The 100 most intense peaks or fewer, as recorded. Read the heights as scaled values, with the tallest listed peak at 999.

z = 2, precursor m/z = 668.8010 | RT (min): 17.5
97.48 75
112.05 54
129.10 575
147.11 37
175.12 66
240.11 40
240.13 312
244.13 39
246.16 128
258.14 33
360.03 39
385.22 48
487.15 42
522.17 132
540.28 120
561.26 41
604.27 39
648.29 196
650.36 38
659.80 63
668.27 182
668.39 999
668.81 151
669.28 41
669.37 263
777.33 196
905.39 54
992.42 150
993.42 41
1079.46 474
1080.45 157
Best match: EKSSQESGEEAR
Probability: 99%
Next best: none found
Mods: none
Elemental formula: C51H85N17O25
Calculated mass: 1335.5903 Da
Explained intensity: 37%
Backbone bonds with an ion: 9 of 11
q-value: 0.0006
Observed mass: 1335.587 Da
Ions assigned:
y10 1079.46
b2-H2O 240.13
y6 648.29
y7 777.33
y9 992.42
y2 246.16
y1 175.12
precursor-H2O++ 659.80
y8 905.39
y9 isotope 993.42
y5 561.26
y11++ 604.27
b2 258.14

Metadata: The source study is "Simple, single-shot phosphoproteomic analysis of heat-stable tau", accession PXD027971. Species in the dataset: Macaca mulatta and Rattus norvegicus. Proteins were digested with trypsin. The data come from Q Exactive.